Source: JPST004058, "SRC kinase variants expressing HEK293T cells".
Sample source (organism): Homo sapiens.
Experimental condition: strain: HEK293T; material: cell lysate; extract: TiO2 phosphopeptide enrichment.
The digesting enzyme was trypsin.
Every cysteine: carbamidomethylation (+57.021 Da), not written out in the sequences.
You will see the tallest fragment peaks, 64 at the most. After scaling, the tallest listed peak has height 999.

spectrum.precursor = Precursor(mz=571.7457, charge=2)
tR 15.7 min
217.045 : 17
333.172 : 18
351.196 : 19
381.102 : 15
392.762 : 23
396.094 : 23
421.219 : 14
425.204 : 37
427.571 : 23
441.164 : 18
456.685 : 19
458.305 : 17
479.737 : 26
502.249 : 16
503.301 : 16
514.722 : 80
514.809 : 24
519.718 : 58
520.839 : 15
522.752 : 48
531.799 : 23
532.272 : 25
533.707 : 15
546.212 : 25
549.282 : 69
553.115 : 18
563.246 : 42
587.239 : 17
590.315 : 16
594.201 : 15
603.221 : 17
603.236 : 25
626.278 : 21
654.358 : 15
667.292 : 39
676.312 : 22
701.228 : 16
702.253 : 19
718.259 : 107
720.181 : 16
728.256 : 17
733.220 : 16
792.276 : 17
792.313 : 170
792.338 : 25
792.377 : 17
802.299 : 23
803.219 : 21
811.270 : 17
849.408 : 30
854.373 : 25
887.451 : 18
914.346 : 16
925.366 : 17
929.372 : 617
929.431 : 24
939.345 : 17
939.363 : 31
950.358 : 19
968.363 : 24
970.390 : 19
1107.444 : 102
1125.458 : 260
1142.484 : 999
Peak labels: y4 (549.282), y5 +Y[+79.9663] (792.313), y6 +H (929.372), y7^2 +V (514.722), b4 (594.201), b7 +CTL (968.363), b3-H2O (333.172), b7-H2O (950.358), p-H3PO4^2 (522.752), p (1142.484)
Assignment: NVHY[+79.9663]CTLR
Confidence: 99%
Modified residues: phosphorylation on Y4; Molecular formula: C45H72N15O16PS; Calculated mass: 1141.4740 Da; Intensity explained: 57%; Bonds covered: 5 of 7; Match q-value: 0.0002; Source protein: Negative elongation factor B (NELFB, Q8WX92); Position in protein: 231-238; Protein's organism: Homo sapiens; Observed mass: 1141.477 Da; Order not shown by the fragments: C5-L7